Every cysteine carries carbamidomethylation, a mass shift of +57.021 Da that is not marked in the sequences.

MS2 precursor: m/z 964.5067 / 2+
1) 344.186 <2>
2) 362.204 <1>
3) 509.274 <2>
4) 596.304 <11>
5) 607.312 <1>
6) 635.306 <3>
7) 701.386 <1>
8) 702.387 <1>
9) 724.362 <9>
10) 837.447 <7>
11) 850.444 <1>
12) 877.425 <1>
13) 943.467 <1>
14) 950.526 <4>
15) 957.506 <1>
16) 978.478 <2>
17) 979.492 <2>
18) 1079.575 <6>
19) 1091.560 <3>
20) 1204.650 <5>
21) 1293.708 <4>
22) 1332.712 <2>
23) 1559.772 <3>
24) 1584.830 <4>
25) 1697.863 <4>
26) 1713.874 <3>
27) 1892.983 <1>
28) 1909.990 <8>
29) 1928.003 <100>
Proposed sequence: LTEQYK(+86.04)ELLQSFQSK
Confidence: strong
Matched intensity: 87%
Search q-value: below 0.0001
From protein: Clusterin (Clu, Q06890)
Neutral mass: 1926.999 Da
Explained peaks:
1) 344.186 <2> (b_3+)
2) 362.204 <1> (y_3+)
3) 509.274 <2> (y_4+)
4) 596.304 <11> (y_5+)
5) 607.312 <1> (a_5+)
6) 635.306 <3> (b_5+)
7) 701.386 <1> (none)
8) 702.387 <1> (none)
9) 724.362 <9> (y_6+)
10) 837.447 <7> (y_7+)
11) 850.444 <1> (none)
12) 877.425 <1> (none)
13) 943.467 <1> (none)
14) 950.526 <4> (y_8+)
15) 957.506 <1> (none)
16) 978.478 <2> (b_7+)
17) 979.492 <2> (none)
18) 1079.575 <6> (y_9+)
19) 1091.560 <3> (b_8+)
20) 1204.650 <5> (b_9+)
21) 1293.708 <4> (y_10+)
22) 1332.712 <2> (b_10+)
23) 1559.772 <3> (none)
24) 1584.830 <4> (y_12+)
25) 1697.863 <4> (none)
26) 1713.874 <3> (y_13+)
27) 1892.983 <1> (none)
28) 1909.990 <8> (none)
29) 1928.003 <100> (parent+)

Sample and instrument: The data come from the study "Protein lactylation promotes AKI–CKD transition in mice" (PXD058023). The biological material was derived from Mus musculus. The digest was prepared with trypsin. Instrument = timsTOF Pro. Multiply charged fragments may be listed at their singly charged m/z, since the data were charge-deconvoluted.